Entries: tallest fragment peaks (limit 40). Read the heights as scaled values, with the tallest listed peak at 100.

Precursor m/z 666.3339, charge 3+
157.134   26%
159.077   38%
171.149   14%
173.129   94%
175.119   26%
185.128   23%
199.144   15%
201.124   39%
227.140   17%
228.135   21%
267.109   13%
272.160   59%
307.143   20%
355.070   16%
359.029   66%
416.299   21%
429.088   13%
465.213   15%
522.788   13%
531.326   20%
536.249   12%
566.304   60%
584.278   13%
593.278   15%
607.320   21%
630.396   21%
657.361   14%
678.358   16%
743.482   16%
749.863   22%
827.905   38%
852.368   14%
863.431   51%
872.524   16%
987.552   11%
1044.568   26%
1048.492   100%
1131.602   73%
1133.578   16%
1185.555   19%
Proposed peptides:
1. SALAGVALEHPVMNAAGTC(+57.02)K (high)
Mods: carbamidomethylation on C19; Molecular formula: C84H141N25O27S2; Calculated mass: 1995.9870 Da; Precursor mass error: -3.6 ppm; Explained intensity: 38%; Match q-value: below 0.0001; Precursor neutral mass: 1995.980 Da; Residues the ladder does not order: S1-A2, G5-V6, A7-E9, P11-V12, M13-A15, G17-T18, C19-K20
Matched peaks:
157.134   26% = unknown
159.077   38% = b2
171.149   14% = unknown
173.129   94% = unknown
175.119   26% = unknown
185.128   23% = unknown
199.144   15% = unknown
201.124   39% = unknown
227.140   17% = unknown
228.135   21% = int(AGV)
267.109   13% = unknown
272.160   59% = b3
307.143   20% = y2
355.070   16% = unknown
359.029   66% = unknown
416.299   21% = unknown
429.088   13% = unknown
465.213   15% = y4
522.788   13% = unknown
531.326   20% = unknown
536.249   12% = y5
566.304   60% = unknown
584.278   13% = y11-H2O^2+
593.278   15% = y11^2+
607.320   21% = unknown
630.396   21% = unknown
657.361   14% = unknown
678.358   16% = unknown
743.482   16% = unknown
749.863   22% = y14^2+
827.905   38% = y16^2+
852.368   14% = y8
863.431   51% = y17^2+
872.524   16% = unknown
987.552   11% = unknown
1044.568   26% = unknown
1048.492   100% = y10
1131.602   73% = unknown
1133.578   16% = unknown
1185.555   19% = y11
Likely interfering peptide: SLSGDELVDKLR, charge 2, m/z 666.37; its peaks: 175.119 [y1] | 201.124 [b2] | 416.299 [y3] | 531.326 [y4] | 630.396 [y5] | 743.482 [y6] | 872.524 [y7] | 987.552 [y8] | 1044.568 [y9] | 1131.602 [y10]

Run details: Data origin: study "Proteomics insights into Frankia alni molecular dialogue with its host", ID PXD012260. The sample was obtained from Frankia alni ACN14a. Enzyme: trypsin. The instrument was Q Exactive.